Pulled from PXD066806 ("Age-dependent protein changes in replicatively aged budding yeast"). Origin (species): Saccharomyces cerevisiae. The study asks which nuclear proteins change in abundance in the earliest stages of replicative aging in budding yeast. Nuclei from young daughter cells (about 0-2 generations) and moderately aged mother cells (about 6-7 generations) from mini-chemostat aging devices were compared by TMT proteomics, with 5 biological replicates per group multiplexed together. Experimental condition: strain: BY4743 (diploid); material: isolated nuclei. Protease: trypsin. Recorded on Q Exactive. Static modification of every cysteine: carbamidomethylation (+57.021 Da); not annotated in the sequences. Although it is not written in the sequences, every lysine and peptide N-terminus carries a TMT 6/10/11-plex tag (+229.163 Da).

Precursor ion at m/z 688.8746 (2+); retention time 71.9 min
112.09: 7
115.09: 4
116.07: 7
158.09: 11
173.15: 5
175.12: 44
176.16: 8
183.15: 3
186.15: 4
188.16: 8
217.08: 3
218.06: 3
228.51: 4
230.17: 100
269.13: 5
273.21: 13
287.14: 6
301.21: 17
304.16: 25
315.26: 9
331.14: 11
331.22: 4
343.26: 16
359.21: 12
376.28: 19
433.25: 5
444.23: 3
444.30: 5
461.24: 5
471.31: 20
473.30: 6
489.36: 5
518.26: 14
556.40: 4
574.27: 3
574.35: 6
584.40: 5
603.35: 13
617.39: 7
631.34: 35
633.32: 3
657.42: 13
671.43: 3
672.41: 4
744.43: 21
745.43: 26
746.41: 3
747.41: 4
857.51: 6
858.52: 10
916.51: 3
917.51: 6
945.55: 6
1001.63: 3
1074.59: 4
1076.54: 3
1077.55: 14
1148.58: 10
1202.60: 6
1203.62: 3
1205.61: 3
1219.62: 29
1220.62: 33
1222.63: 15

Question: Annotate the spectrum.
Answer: 230.17 tag ion; 175.12 y1; 631.34 b4; 304.16 y2; 744.43 b5; 301.21 b1; 518.26 b3; 603.35 a4; 273.21 a1; 158.09 y1-NH3; 331.14 int(CGI); 112.09 imm(R-NH3); 287.14 y2-NH3; 857.51 b6; 461.24 b2; 433.25 a2; 1076.54 y9; 916.51 y8; 746.41 y6; 633.32 y5; 444.23 int(CGII)

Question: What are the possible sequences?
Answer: ACGIIISEER
Confidence in the match: confident, 99%

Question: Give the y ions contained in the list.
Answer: y1, y2, y5, y6, y8 and y9.

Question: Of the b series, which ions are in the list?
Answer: b1, b2, b3, b4, b5 and b6.

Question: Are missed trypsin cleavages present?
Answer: Missed sites: 0.